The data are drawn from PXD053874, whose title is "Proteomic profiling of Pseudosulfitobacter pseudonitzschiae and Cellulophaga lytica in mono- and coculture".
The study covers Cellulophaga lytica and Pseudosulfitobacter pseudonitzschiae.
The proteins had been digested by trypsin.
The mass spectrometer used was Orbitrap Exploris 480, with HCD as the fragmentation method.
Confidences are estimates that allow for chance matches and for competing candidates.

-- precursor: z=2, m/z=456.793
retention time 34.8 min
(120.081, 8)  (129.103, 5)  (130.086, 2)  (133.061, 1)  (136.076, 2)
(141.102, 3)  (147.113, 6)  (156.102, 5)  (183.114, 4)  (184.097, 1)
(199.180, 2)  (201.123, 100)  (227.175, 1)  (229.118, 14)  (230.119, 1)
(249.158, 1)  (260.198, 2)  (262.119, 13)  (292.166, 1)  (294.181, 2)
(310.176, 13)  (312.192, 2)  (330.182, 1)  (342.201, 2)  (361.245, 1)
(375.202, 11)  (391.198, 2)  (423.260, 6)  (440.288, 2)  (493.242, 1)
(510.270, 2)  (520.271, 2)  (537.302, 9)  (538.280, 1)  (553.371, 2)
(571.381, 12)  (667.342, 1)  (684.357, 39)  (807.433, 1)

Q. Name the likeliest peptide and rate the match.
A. DLILPTLK
Certainty: near certain, 99%

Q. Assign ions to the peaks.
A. 201.123: a2; 229.118: b2; 571.381: y5; 147.113: y1; 129.103: y1-H2O; 199.180: LI-CO internal; 342.201: b3; 130.086: y1-NH3; 440.288: y4-H2O; 312.192: LPT internal; 260.198: y2; 553.371: y5-H2O; 294.181: LPT-H2O internal; 361.245: y3; 227.175: LI internal

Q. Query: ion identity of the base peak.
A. The ion observed at m/z 201.123 is a2. It represents the first 2 residues (DL), charge 1+, minus CO.

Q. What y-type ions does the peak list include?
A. y1, y2, y3 and y5.